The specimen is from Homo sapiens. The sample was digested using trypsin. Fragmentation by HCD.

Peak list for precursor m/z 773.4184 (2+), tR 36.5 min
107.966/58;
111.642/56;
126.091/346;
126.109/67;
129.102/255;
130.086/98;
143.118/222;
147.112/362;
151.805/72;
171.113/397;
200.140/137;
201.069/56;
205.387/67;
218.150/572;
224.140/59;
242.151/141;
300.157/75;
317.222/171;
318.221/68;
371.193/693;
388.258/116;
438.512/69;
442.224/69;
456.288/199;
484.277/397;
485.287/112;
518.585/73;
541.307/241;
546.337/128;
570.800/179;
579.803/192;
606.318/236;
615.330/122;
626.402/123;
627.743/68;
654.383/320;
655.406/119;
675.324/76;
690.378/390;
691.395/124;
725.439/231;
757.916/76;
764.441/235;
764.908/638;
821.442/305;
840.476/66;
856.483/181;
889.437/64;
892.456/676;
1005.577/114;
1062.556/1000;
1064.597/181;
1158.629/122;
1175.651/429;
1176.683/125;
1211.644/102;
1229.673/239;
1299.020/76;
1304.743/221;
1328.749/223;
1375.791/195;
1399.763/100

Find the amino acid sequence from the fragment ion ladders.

For precursor m/z 773.4184 and charge 2+: neutral mass 1544.822 Da.

y series, C-terminal end first, starting from the mass of water plus a proton (19.018):
y1 147.112: +128.094 = K
y2 218.150: +71.038 = A
y3 317.222: +99.072 = V
y4 388.258: +71.036 = A
y ion 690.378: +302.120 = residues not identified by this step
y ion 892.456: +202.078 = a gap that fits A + M, or D + S, or T + T (order open)
y ion 1062.556: +170.100 = a gap that fits A + V, or G + L/I (order open)
y ion 1175.651: +113.095 = L/I
Delta (MH+ - last y): 370.18 = residues not identified by this step

In the b series, reading runs from the N-terminus and begins at a proton (1.007):
b ion 171.113: +170.106 = a gap that fits A + V, or G + L/I (order open)
b ion 242.151: +71.038 = A
b ion 371.193: +129.042 = E
b ion 484.277: +113.084 = L/I
b ion 541.307: +57.030 = G
b ion 654.383: +113.076 = L/I

What the steps support is <gap 170.106>AELGL<gap 202.078><gap 302.120>AVAK; they leave the rest open. Mass does not tell L from I, so L stands for either.

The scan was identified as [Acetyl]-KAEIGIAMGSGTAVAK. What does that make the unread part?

[Acetyl]-K accounts for the 170.106 gap (calc. 170.106).
AM accounts for the 202.078 gap (calc. 202.078).
GSGT accounts for the 302.120 gap (calc. 302.123).
The peptide's calculated mass is 1544.823 Da.

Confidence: 99%
Labelled peaks:
- 147.112: y1 +K
- 218.150: y2 +A
- 317.222: y3 +V
- 388.258: y4 +A
- 690.378: y8
- 892.456: y10 +AM
- 1062.556: y12 +GI
- 1175.651: y13 +I
- 171.113: b1 +[Acetyl]-K
- 242.151: b2 +A
- 371.193: b3 +E
- 484.277: b4 +I
- 541.307: b5 +G
- 654.383: b6 +I
- 579.803: b12 2+
- 129.102: y1-H2O
- 130.086: y1-NH3
- 200.140: y2-H2O
- 1158.629: y13-NH3
- 224.140: b2-H2O
- 570.800: b12-H2O 2+
- 606.318: b13-H2O 2+
- 143.118: a1
- 764.908: precursor-NH3 2+
- 300.157: int. EIG